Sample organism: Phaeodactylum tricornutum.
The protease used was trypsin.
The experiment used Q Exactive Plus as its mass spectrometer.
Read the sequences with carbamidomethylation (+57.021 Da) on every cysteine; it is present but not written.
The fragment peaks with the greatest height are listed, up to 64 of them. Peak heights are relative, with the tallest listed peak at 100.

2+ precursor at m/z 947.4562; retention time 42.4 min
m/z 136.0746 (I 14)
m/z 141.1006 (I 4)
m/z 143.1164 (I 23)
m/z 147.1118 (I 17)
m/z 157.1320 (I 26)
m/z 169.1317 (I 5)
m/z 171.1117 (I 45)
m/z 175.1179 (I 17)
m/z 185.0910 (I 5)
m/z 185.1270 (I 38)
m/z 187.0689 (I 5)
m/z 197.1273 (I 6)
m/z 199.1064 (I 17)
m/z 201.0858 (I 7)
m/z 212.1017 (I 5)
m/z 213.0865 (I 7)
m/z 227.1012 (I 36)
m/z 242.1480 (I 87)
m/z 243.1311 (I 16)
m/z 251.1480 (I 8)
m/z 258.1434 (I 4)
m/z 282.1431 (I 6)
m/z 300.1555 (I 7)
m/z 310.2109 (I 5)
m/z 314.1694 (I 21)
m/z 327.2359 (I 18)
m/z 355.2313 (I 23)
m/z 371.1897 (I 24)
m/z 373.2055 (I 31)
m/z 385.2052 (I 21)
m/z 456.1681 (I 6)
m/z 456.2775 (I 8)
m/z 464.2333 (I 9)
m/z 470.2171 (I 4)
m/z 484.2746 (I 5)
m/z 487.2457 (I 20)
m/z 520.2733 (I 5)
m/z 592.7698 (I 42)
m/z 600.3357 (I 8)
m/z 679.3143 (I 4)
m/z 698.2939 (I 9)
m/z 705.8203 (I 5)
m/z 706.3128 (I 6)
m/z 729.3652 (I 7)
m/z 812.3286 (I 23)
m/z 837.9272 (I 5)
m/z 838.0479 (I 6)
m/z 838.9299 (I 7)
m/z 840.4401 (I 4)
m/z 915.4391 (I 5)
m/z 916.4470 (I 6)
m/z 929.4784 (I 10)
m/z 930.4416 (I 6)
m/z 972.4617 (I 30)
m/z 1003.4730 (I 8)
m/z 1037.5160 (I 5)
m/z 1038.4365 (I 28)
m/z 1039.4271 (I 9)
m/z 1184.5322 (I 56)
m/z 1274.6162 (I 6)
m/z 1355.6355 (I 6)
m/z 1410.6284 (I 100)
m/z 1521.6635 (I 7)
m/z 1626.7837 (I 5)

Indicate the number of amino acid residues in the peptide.
Residues: 18.

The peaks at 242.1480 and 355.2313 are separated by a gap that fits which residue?
Difference 113.0833, in line with leucine or isoleucine (L/I) (residue mass 113.0841).

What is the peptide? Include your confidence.
AVALEPEPDGGEELNPEK
Reliability: 0.99
Close rivals: none

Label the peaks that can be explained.
147.1118 y1, 373.2055 y3, 487.2457 y4, 600.3357 y5, 729.3652 y6, 915.4391 y8, 972.4617 y9, 1184.5322 y11, 592.7698 y11 2+, 1410.6284 y13, 705.8203 y13 2+, 171.1117 b2, 242.1480 b3, 355.2313 b4, 484.2746 b5, 258.1434 y2-H2O, 470.2171 y4-NH3, 1521.6635 y14-H2O, 143.1164 a2, 327.2359 a4, 456.2775 a5, 157.1320 internal-AL-CO, 185.0910 internal-PD-CO, 185.1270 internal-AL, 187.0689 internal-GE, 199.1064 internal-EP-CO, 212.1017 internal-NP, 213.0865 internal-PD, 227.1012 internal-EP, 243.1311 internal-LE, 314.1694 internal-ALE, 456.1681 internal-PDGGE, 916.4470 y8 M+1

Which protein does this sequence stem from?
Uncharacterized protein (PTTT1_LOCUS44826, A0A8J9X7A9), residues 40 to 57.